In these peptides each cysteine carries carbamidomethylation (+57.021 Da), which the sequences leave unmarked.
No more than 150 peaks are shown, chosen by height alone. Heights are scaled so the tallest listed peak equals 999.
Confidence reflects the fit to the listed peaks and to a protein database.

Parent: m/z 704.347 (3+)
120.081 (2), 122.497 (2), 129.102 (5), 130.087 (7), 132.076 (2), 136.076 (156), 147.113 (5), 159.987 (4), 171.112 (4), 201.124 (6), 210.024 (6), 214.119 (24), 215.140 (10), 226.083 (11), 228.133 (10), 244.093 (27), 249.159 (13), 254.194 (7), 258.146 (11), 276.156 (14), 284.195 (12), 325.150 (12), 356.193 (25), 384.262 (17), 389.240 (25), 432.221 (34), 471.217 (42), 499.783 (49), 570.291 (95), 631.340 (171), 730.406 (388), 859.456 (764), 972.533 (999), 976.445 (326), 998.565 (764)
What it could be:
1) VNENLENYYLEVNQLEK, confident
Molecular formula: C93H143N23O33
Calculated mass: 2110.0219 Da
Explained intensity: 76%
Protein: Lumican (LUM, P51884)
Location: 272-288
Species: Homo sapiens
Neutral mass: 2110.019 Da
Residues whose order the peaks leave open: V1-N2, E3-L5, E6-Y8, N13-Q14
Annotation:
ion	m/z
y1	147.113
y2	276.156
y3	389.240
y5	631.340
y6	730.406
y7	859.456
y8	972.533
b2	214.119
b5	570.291
b8	976.445
y1-H2O	129.102
y1-NH3	130.087
y2-H2O	258.146
b3-H2O	325.150
int NE-H2O	226.083
int NL	228.133
int NE	244.093
int NQL	356.193
imm Y	136.076

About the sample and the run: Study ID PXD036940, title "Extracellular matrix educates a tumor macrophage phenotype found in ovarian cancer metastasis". Species sampled: Homo sapiens. The sample: clinical group: ovarian cancer metastasis; extract: ECM enrichment, urea solubilization, trypsin digest. Cleavage enzyme: trypsin. Spectra were acquired on Q Exactive.